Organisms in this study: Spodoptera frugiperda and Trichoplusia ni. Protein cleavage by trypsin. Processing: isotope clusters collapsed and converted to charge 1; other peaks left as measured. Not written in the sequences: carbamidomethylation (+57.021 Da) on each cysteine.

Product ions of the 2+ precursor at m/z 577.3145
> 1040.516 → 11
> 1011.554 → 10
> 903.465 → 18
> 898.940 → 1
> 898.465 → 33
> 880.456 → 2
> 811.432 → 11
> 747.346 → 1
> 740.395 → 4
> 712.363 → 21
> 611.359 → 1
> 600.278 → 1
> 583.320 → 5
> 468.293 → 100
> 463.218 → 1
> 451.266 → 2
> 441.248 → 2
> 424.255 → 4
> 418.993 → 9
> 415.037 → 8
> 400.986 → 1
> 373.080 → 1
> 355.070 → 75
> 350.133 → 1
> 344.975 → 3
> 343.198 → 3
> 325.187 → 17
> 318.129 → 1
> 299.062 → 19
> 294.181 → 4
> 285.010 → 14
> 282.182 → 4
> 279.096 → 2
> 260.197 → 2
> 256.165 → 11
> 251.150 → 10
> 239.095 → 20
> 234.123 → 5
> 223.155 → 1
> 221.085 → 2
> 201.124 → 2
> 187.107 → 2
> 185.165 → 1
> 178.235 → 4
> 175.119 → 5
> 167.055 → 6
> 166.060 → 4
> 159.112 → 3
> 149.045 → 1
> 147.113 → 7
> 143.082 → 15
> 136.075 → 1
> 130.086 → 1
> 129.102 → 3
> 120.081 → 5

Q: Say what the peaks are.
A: [(175.119, "y1 +R"), (468.293, "y4 +PPV"), (583.320, "y5 +D"), (712.363, "y6 +E"), (811.432, "y7 +V"), (898.465, "y8 +S"), (1011.554, "y9 +L"), (143.082, "b1 +[+43.0058]-V"), (256.165, "b2 +L"), (343.198, "b3 +S"), (451.266, "y4-NH3"), (325.187, "b3-H2O"), (424.255, "b4-H2O"), (159.112, "internal SV-CO"), (187.107, "internal SV"), (201.124, "internal LS"), (294.181, "internal PPV")]

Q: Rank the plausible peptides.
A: [+43.0058]-VLSVEDPPVR
Estimated confidence: good, 90%
Competing matches: none close